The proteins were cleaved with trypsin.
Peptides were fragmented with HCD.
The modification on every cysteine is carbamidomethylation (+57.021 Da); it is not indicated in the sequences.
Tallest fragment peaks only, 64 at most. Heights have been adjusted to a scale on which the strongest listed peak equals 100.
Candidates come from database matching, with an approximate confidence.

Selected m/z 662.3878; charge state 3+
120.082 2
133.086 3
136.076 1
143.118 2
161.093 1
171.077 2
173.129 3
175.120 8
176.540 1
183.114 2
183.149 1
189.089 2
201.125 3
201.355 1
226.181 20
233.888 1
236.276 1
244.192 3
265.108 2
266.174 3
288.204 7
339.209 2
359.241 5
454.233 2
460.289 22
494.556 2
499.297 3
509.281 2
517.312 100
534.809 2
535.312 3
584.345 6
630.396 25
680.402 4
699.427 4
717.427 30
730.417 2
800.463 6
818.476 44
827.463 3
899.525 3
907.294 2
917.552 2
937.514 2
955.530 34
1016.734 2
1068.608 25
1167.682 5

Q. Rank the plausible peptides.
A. LPIQDIFAGLVTSIGTAIR
Estimated confidence: 0.99

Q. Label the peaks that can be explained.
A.
* 175.120 = y1 +R
* 288.204 = y2 +I
* 359.241 = y3 +A
* 460.289 = y4 +T
* 517.312 = y5 +G
* 630.396 = y6 +I
* 717.427 = y7 +S
* 818.476 = y8 +T
* 917.552 = y9 +V
* 680.402 = b6
* 827.463 = b7 +F
* 955.530 = b9 +AG
* 1068.608 = b10 +L
* 1167.682 = b11 +V
* 499.297 = y5-H2O
* 800.463 = y8-H2O
* 899.525 = y9-H2O
* 937.514 = b9-H2O
* 183.149 = a2
* 161.093 = int TS-CO
* 171.077 = int TS-H2O
* 173.129 = int VT-CO
* 183.114 = int VT-H2O
* 189.089 = int TS
* 201.125 = int VT
* 454.233 = int PIQD
* 120.082 = immonium F

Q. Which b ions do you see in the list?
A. b6, b7, b9, b10 and b11.

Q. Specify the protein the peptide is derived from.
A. E3 ubiquitin-protein ligase MARCHF6 (MARCHF6, O60337), residues 73 to 91.

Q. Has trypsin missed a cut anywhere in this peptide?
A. No site was missed.

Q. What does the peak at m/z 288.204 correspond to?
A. At m/z 288.204: y2, corresponding to the last 2 residues (IR), charge 1+.